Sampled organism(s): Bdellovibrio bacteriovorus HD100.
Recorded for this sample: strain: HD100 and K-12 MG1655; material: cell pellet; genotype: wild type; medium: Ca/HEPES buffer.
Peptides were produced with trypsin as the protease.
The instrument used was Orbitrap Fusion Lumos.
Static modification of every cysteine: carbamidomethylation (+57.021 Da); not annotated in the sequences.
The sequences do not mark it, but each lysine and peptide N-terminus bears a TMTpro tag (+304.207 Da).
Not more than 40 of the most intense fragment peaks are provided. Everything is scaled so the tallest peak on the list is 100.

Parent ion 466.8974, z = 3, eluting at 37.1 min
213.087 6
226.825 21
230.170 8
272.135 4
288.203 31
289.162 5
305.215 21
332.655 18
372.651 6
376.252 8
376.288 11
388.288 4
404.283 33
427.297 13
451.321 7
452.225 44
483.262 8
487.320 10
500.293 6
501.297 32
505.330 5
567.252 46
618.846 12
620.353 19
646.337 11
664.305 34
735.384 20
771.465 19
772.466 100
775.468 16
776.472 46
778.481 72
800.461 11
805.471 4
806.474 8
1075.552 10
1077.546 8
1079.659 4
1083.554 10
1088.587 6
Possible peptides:
- VTDDPDYNR, probability 0.99
PTMs: only the fixed ones | Molecular formula: C53[13C]7H92N14[15N]2O22 | Calculated mass: 1397.6748 Da | Matched intensity: 36% | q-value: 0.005
Ion assignments:
213.087 6 unknown
226.825 21 unknown
230.170 8 unknown
272.135 4 y2-NH3
288.203 31 unknown
289.162 5 y2
305.215 21 cleaved tag
332.655 18 y5²⁺
372.651 6 unknown
376.252 8 unknown
376.288 11 a1
388.288 4 unknown
404.283 33 b1
427.297 13 unknown
451.321 7 unknown
452.225 44 y3
483.262 8 unknown
487.320 10 b2-H2O
500.293 6 unknown
501.297 32 unknown
505.330 5 b2
567.252 46 y4
618.846 12 unknown
620.353 19 b3
646.337 11 unknown
664.305 34 y5
735.384 20 b4
771.465 19 unknown
772.466 100 unknown
775.468 16 unknown
776.472 46 unknown
778.481 72 unknown
800.461 11 unknown
805.471 4 unknown
806.474 8 unknown
1075.552 10 unknown
1077.546 8 unknown
1079.659 4 unknown
1083.554 10 unknown
1088.587 6 unknown